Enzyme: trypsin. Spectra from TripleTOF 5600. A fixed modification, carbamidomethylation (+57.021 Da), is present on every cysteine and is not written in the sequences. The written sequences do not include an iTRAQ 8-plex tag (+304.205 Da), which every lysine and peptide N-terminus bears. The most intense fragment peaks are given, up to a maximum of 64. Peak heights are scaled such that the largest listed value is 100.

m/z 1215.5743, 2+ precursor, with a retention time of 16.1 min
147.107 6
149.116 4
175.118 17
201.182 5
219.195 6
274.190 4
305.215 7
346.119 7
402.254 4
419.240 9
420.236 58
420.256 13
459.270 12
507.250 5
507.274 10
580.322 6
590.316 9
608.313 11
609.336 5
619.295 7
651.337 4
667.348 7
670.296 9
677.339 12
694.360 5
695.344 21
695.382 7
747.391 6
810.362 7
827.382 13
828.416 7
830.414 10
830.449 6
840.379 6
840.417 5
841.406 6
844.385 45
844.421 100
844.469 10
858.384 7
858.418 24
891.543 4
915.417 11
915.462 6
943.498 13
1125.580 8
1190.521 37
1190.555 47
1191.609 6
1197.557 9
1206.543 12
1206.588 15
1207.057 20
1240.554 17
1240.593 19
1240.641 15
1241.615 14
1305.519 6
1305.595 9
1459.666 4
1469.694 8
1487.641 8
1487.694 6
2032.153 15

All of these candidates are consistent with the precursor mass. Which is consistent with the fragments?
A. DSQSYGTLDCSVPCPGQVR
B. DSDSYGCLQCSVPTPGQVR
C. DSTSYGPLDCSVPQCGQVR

C.

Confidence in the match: almost certain
Peak assignments: y1 (175.12) | y2 (274.19) | y4 (459.27) | y5 (619.30) | y7 (844.42) | y10 (1190.56) | b1 (420.24) | b2 (507.27) | b3 (608.31) | b4 (695.34) | b5 (858.42) | b8 (1125.58) | b9 (1240.59) | b11 (1487.64) | y7-NH3 (827.38) | y9-NH3++ (507.25) | b3-H2O (590.32) | b4-H2O (677.34) | b5-H2O (840.42) | a3 (580.32) | a5 (830.41) | a11 (1459.67) | precursor-H2O++ (1206.54) | precursor-NH3++ (1207.06) | int QCG (346.12) | int PQCGQV (670.30) | intact tag (305.22)